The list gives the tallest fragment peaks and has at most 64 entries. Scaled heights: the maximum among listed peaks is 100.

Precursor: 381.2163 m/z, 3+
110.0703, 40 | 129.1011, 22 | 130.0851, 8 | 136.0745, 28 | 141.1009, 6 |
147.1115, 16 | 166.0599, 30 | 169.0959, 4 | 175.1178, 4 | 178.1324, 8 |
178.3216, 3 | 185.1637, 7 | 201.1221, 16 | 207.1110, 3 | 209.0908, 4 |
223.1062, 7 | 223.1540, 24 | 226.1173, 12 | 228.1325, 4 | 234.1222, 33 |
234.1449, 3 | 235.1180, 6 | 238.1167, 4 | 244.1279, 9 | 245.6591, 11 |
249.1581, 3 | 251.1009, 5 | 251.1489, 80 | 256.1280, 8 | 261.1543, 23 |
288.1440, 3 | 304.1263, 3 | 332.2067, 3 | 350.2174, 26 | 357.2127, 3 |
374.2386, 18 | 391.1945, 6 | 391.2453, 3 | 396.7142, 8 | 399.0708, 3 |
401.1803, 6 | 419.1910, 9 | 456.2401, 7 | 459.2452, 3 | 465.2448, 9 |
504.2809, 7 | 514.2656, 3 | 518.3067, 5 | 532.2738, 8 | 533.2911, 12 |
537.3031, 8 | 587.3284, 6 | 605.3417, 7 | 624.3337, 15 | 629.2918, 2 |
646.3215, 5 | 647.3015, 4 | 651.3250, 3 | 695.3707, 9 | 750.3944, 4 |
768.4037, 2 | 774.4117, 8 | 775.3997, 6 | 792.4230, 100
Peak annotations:
| m/z | ion |
|---|---|
| 110.0703 | immonium H |
| 129.1011 | y1-H2O+ |
| 130.0851 | y1-NH3+ |
| 136.0745 | immonium Y |
| 141.1009 | int. PA-CO |
| 147.1115 | y1+ |
| 169.0959 | int. PA |
| 185.1637 | a2+ |
| 223.1062 | int. SY-CO |
| 223.1540 | int. LH-CO |
| 228.1325 | int. LN |
| 235.1180 | int. HP |
| 238.1167 | int. PAS-H2O |
| 244.1279 | y2-NH3+ |
| 251.1009 | int. SY |
| 251.1489 | int. LH |
| 256.1280 | int. PAS |
| 261.1543 | y2+ |
| 332.2067 | b3-H2O+ |
| 350.2174 | b3+ |
| 357.2127 | y3-NH3+ |
| 374.2386 | y3+ |
| 391.1945 | int. YLN |
| 396.7142 | y7++ |
| 419.1910 | int. PASY |
| 456.2401 | y8-H2O++ |
| 465.2448 | y8++ |
| 518.3067 | b5+ |
| 532.2738 | int. PASYL |
| 537.3031 | y4+ |
| 587.3284 | b6-H2O+ |
| 605.3417 | b6+ |
| 624.3337 | y5+ |
| 646.3215 | int. PASYLN |
| 695.3707 | y6+ |
| 750.3944 | b7-H2O+ |
| 768.4037 | b7+ |
| 774.4117 | y7-H2O+ |
| 775.3997 | y7-NH3+ |
| 792.4230 | y7+ |
Top candidate: VLHPASYLNK
Assignment confidence: high, 99%
Matched intensity: 76%
Observed mass: 1140.627 Da
Residues whose order the peaks leave open: V1-L2

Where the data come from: Organisms in this study: Yarrowia lipolytica and Rhodotorula toruloides. Conditions of this sample: strain: IFO0880; material: cells; method: label-free data-dependent acquisition, Orbitrap Fusion Lumos. Peptides were produced with trypsin as the protease. The method of fragmentation was HCD.